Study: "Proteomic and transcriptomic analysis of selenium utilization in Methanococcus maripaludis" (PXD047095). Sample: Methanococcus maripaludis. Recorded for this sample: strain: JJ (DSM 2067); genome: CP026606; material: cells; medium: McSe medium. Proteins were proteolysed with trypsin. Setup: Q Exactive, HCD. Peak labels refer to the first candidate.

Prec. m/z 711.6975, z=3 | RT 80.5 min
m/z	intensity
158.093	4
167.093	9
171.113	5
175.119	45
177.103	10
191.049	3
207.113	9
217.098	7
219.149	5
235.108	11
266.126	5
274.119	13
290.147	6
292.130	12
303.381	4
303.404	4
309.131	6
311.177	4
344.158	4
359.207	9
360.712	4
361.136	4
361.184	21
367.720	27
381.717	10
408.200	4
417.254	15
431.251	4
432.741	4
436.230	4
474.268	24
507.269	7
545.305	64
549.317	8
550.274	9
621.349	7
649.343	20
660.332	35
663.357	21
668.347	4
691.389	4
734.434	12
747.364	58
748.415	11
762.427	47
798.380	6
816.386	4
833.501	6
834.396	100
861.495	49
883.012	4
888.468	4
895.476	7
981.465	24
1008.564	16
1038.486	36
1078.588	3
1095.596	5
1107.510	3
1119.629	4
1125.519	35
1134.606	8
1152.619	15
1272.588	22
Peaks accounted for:
175.119: y1+
290.147: y2+
361.184: y3+
474.268: y4+
545.305: y5+
660.332: y6+
747.364: y7+
834.396: y8+
981.465: y9+
1038.486: y10+
1125.519: y11+
1272.588: y12+
171.113: b2+
549.317: b5+
663.357: b6+
762.427: b7+
381.717: b7++
861.495: b8+
431.251: b8++
1008.564: b9+
1095.596: b10+
1152.619: b11+
158.093: y1-NH3+
344.158: y3-NH3+
816.386: y8-H2O+
1107.510: y11-H2O+
1134.606: b11-H2O+
734.434: a7+
833.501: a8+
207.113: int FS-CO
217.098: int FS-H2O
235.108: int FS
274.119: int FSG-H2O
292.130: int FSG
309.131: int H[Carbamidomethyl]N
361.136: int SSDA
408.200: int H[Carbamidomethyl]NV
436.230: int GAIH[Carbamidomethyl]
507.269: int H[Carbamidomethyl]NVV
ID: IGAIH[Carbamidomethyl]NVVFSGFSSDALADR (favoured)
Observed mass: 2132.071 Da